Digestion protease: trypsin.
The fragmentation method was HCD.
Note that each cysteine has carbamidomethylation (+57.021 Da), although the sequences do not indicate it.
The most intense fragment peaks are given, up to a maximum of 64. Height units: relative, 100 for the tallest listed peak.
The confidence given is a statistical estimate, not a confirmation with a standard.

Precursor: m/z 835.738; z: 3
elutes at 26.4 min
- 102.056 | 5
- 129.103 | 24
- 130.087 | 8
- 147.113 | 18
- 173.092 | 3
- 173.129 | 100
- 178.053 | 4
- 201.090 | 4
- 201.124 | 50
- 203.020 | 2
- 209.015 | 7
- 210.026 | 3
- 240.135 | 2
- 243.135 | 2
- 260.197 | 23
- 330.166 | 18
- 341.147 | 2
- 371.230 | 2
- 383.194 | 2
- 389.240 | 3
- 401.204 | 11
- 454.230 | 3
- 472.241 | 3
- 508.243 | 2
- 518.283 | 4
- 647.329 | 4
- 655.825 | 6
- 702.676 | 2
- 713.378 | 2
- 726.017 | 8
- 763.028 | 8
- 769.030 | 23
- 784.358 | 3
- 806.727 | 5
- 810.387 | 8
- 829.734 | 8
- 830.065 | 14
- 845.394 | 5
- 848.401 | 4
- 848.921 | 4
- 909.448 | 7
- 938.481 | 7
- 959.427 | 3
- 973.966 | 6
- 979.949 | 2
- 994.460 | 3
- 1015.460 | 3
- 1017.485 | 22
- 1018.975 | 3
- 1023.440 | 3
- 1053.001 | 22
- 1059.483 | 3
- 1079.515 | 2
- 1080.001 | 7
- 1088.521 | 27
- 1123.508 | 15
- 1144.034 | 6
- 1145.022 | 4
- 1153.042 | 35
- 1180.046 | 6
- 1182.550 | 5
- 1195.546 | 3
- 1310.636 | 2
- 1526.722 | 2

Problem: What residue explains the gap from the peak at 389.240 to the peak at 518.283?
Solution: Peak-to-peak difference 129.043; matches glutamate (E), residue mass 129.043.

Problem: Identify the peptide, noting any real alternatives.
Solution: SLEAASEKYSEKEDKYEEEIK [firm, 99%]

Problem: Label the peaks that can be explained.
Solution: 102.056 (immonium E); 129.103 (y1-H2O); 130.087 (y1-NH3); 147.113 (y1); 173.129 (a2); 201.124 (b2); 243.135 (int(LE)); 260.197 (y2); 330.166 (b3); 371.230 (y3-H2O); 383.194 (b4-H2O); 389.240 (y3); 401.204 (b4); 454.230 (b5-H2O); 472.241 (b5); 508.243 (int(SEKY)); 518.283 (y4); 647.329 (y5); 655.825 (y10^2); 726.017 (y18^3); 769.030 (y19^3); 784.358 (b14^2); 806.727 (y20^3); 810.387 (y6); 829.734 (precursor-H2O^3); 830.065 (precursor-NH3^3); 845.394 (y13^2); 848.401 (b15^2); 909.448 (y14^2); 938.481 (y7); 973.966 (y15^2); 994.460 (b17^2); 1017.485 (y16^2); 1053.001 (y17^2); 1079.515 (y18-H2O^2); 1080.001 (y18-NH3^2); 1088.521 (y18^2); 1123.508 (b19^2); 1144.034 (y19-H2O^2); 1153.042 (y19^2); 1180.046 (b20^2); 1182.550 (y9); 1195.546 (b11); 1526.722 (y12)